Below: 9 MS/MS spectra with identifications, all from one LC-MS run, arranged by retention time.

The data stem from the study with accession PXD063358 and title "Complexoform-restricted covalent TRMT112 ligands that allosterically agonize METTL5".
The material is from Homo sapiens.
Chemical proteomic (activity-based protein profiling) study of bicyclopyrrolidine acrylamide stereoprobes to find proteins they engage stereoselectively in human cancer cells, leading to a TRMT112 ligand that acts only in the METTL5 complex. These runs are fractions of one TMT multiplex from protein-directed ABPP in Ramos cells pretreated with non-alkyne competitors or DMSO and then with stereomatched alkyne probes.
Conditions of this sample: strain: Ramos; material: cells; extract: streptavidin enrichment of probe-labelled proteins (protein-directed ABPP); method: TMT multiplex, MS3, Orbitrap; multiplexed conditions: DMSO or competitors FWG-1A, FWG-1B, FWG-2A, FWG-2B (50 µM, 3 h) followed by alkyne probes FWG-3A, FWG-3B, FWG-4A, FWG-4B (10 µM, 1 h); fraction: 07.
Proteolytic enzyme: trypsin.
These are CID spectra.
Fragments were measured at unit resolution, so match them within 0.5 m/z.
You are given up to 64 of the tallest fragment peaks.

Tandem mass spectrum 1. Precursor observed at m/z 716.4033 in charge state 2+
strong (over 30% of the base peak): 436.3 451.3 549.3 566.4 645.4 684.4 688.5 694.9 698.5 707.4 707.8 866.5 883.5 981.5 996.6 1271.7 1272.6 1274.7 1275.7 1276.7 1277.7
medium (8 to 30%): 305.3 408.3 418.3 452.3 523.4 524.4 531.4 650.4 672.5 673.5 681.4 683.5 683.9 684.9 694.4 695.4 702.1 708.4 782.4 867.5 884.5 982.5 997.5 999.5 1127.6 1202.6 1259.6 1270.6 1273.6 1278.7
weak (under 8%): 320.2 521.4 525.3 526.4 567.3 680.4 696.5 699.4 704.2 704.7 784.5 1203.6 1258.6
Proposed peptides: {"[TMTpro]-MLTTDDK[TMTpro]": "secure"}
Elemental formula: C49[13C]14H108N10[15N]4O20S; Bonds covered: 6 of 6; Order taken from the database: none
Fragment matches: 408.3 a1, 436.3 b1, 451.3 y1, 452.3 y1 isotope, 521.4 a2, 531.4 b2-H2O, 549.3 b2, 566.4 y2, 567.3 y2 isotope, 650.4 b3, 681.4 y3, 707.4 p-H2O 2+, 782.4 y4, 866.5 b5, 867.5 b5 isotope, 883.5 y5, 884.5 y5 isotope, 981.5 b6, 982.5 b6 isotope, 996.6 y6, 997.5 y6 isotope

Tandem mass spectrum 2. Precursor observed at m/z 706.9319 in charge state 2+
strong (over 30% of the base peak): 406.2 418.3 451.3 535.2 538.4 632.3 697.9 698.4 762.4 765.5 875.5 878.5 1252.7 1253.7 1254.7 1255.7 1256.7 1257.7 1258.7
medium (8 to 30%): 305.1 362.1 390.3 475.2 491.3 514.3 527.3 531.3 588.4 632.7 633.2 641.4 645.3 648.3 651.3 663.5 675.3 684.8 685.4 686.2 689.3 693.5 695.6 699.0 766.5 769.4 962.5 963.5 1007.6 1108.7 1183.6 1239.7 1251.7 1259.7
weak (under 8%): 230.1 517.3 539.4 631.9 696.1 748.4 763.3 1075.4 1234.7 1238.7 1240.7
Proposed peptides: {"[TMTpro]-TELNLSK[TMTpro]": "secure"}
Elemental formula: C50[13C]14H111N11[15N]4O19; Bonds covered: 6 of 6; Order taken from the database: none
Fragment matches: 406.2 b1, 451.3 y1, 517.3 b2-H2O, 535.2 b2, 538.4 y2, 539.4 y2 isotope, 648.3 b3, 651.3 y3, 698.4 p-H2O 2+, 748.4 y4-NH3, 762.4 b4, 763.3 b4 isotope, 765.5 y4, 766.5 y4 isotope, 875.5 b5, 878.5 y5, 962.5 b6, 963.5 b6 isotope, 1007.6 y6

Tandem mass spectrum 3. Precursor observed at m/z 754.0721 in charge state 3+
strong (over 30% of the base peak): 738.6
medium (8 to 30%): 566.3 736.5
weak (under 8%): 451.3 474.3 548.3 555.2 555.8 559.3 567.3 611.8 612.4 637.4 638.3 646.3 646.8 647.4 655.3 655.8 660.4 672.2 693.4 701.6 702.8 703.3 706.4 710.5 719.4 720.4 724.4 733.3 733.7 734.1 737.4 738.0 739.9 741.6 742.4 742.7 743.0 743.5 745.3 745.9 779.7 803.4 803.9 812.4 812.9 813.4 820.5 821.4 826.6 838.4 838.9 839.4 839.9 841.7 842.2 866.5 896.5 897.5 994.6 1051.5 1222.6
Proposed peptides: {"[TMTpro]-QNTAFQDLSINSADK[TMTpro]": "probable"}
Elemental formula: C85[13C]14H160N22[15N]4O33; Bonds covered: 6 of 14; Order taken from the database: Q1-L8, S9-I10
Fragment matches: 451.3 y1, 566.3 y2, 611.8 b8 2+, 637.4 y3, 638.3 y3 isotope, 646.3 b9-H2O 2+, 702.8 b10-H2O 2+, 724.4 y4, 812.4 b12 2+, 820.5 y5-H2O, 838.4 y5, 838.9 b13-H2O 2+

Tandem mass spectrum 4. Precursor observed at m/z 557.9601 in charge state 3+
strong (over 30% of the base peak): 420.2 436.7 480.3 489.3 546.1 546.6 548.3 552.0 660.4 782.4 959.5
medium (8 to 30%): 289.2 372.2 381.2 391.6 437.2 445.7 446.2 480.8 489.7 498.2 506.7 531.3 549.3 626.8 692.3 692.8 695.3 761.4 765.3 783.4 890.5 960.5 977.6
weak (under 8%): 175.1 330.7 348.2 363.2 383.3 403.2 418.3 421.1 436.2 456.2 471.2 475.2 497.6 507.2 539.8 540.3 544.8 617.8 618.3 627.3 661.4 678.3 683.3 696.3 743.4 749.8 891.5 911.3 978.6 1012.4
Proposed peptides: {"[TMTpro]-LLETESFQMNR": "secure"}
Elemental formula: C66[13C]7H119N17[15N]2O23S; Bonds covered: 10 of 10; Order taken from the database: none
Fragment matches: 175.1 y1, 289.2 y2, 348.2 y5 2+, 381.2 b4 2+, 391.6 y6 2+, 403.2 y3-NH3, 418.3 b1, 420.2 y3, 421.1 y3 isotope, 436.7 b5-H2O 2+, 445.7 b5 2+, 456.2 y7 2+, 480.3 b6-H2O 2+, 489.3 b6 2+, 498.2 y8-NH3 2+ or y8-H2O 2+, 506.7 y8 2+, 531.3 b2, 548.3 y4, 549.3 y4 isotope, 552.0 p-H2O 3+, 626.8 b8 2+, 660.4 b3, 661.4 b3 isotope, 678.3 y5-NH3, 683.3 b9-H2O 2+, 692.3 b9 2+, 695.3 y5, 696.3 y5 isotope, 743.4 b4-H2O, 761.4 b4, 765.3 y6-NH3, 782.4 y6, 783.4 y6 isotope, 890.5 b5, 891.5 b5 isotope, 911.3 y7, 959.5 b6-H2O, 960.5 b6-H2O isotope, 977.6 b6, 978.6 b6 isotope, 1012.4 y8

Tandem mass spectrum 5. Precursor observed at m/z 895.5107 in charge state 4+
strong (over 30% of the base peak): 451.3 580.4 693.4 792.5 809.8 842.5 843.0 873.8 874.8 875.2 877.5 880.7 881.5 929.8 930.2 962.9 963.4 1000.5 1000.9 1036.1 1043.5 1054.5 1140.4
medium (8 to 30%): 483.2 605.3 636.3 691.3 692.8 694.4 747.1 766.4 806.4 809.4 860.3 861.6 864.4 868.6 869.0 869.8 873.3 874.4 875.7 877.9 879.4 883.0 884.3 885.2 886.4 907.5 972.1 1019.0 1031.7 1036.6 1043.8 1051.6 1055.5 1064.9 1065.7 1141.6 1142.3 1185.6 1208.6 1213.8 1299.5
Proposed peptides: {"[TMTpro]-K[TMTpro]LDEDSLTK[TMTpro]QPEEVFDVLEK[TMTpro]": "secure"}
Elemental formula: C136[13C]28H268N28[15N]8O50; Bonds covered: 11 of 19; Order taken from the database: K1-D3, E4-D5, S6-K9, P11-E13
Fragment matches: 451.3 y1, 483.2 b3 2+, 580.4 y2, 605.3 b5 2+, 693.4 y3, 694.4 y3 isotope, 792.5 y4, 842.5 b14 3+, 907.5 y5, 930.2 b16 3+, 972.1 b9 2+, 1000.5 b18 3+, 1036.1 b10 2+, 1054.5 y6, 1055.5 y6 isotope, 1185.6 y15 2+, 1213.8 b13 2+

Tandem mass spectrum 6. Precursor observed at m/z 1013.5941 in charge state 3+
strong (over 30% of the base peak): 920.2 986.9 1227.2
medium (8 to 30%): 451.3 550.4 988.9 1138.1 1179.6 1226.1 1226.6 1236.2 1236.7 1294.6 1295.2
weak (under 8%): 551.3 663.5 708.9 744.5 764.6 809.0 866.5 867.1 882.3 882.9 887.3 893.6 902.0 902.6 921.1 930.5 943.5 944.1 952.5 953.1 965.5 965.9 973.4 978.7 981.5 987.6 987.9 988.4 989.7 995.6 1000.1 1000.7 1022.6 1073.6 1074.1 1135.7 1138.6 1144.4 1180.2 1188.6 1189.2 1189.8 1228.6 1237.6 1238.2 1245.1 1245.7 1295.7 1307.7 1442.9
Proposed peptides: {"[TMTpro]-LQK[TMTpro]PVEIAEDATLEETLVK[TMTpro]": "secure"}
Elemental formula: C118[13C]21H235N25[15N]6O42; Bonds covered: 10 of 18; Order taken from the database: L1-A8, E9-D10
Fragment matches: 451.3 y1, 550.4 y2, 551.3 y2 isotope, 663.5 y3, 744.5 b8 2+, 764.6 y4, 866.5 b10 2+, 893.6 y5, 902.0 b11 2+, 952.5 b12 2+, 1022.6 y6, 1073.6 b14 2+, 1135.7 y7, 1138.1 b15 2+, 1179.6 b16-H2O 2+, 1188.6 b16 2+, 1236.2 b17-H2O 2+, 1236.7 y8, 1237.6 y8 isotope, 1245.1 b17 2+, 1294.6 b18 2+, 1307.7 y9

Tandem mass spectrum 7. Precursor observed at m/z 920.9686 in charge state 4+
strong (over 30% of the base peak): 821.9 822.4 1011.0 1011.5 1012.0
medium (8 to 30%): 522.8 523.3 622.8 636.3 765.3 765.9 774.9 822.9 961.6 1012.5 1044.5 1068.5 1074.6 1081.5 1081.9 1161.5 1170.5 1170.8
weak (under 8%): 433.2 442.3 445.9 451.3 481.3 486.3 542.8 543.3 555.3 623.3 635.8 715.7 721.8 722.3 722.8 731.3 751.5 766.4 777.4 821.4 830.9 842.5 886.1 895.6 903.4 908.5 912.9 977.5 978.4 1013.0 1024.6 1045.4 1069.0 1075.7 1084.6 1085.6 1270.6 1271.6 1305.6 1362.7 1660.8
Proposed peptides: {"[TMTpro]-GAPLAQELC[Carbamidomethyl]SESIPVPSPLC[Carbamidomethyl]PEPPGYTGPVTR": "probable"}
Elemental formula: C156[13C]7H259N39[15N]2O51S2; Bonds covered: 9 of 31; Order taken from the database: G1-A2, P3-Q6, E7-L8, S10-I13, P14-V15, S17-C20, P21-E22, P23-R32
Fragment matches: 433.2 b2, 522.8 y10 2+, 622.8 b9 2+, 635.8 y12 2+, 842.5 b6, 912.9 y17 2+, 977.5 b16 2+, 1011.5 y19 2+, 1012.0 b17-H2O 2+, 1044.5 y10, 1045.4 y10 isotope, 1084.6 b8, 1085.6 b8 isotope, 1270.6 y12, 1660.8 b13

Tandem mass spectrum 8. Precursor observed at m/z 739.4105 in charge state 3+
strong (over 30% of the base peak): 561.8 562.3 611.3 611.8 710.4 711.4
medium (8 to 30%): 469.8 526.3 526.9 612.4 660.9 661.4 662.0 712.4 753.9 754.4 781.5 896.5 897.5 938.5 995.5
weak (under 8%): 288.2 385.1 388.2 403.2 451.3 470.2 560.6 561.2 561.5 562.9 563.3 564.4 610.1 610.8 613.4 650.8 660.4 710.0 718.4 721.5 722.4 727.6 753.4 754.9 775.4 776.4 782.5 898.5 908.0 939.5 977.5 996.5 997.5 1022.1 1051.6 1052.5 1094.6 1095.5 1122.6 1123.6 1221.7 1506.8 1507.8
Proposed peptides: {"[TMTpro]-NINEYLAVVDAPPLDLR": "secure"}
Elemental formula: C94[13C]7H163N23[15N]2O30; Bonds covered: 10 of 16; Order taken from the database: N1-E4, P12-L14, L16-R17
Fragment matches: 288.2 y2, 403.2 y3, 469.8 b5 2+, 526.3 b6 2+, 561.8 b7 2+, 611.3 b8 2+, 661.4 b9 2+, 710.4 y6, 711.4 y6 isotope, 721.5 y13 2+, 754.4 b11 2+, 775.4 b4, 776.4 b4 isotope, 781.5 y7, 782.5 y7 isotope, 896.5 y8, 897.5 y8 isotope, 938.5 b5, 939.5 b5 isotope, 995.5 y9, 1051.6 b6, 1052.5 b6 isotope, 1094.6 y10, 1122.6 b7, 1123.6 b7 isotope, 1221.7 b8, 1506.8 b11, 1507.8 b11 isotope

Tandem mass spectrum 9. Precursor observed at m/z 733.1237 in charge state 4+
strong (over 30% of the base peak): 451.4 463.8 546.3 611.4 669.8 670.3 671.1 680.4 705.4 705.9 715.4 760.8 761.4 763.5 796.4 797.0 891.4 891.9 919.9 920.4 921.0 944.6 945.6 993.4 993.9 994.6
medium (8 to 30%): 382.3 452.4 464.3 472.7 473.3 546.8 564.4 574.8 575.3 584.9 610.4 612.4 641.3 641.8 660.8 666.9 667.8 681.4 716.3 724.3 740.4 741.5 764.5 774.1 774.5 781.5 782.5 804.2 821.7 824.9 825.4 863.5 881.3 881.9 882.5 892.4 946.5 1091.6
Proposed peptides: {"[TMTpro]-LYVTYFGGDEAAGLEADLEC[Carbamidomethyl]K[TMTpro]": "secure"}
Elemental formula: C119[13C]14H203N25[15N]4O42S; Bonds covered: 12 of 20; Order taken from the database: L1-V3, G8-A11, E15-L18
Fragment matches: 451.4 y1, 452.4 y1 isotope, 584.9 y7 2+, 611.4 y2, 612.4 y2 isotope, 680.4 b3, 681.4 b3 isotope, 705.4 y10 2+, 740.4 y3, 761.4 b11 2+, 781.5 b4, 782.5 b4 isotope, 796.4 b12 2+, 824.9 b13 2+, 881.9 b14 2+, 891.9 y14 2+, 920.4 y15 2+, 944.6 b5, 945.6 b5 isotope, 993.9 y16 2+, 1091.6 b6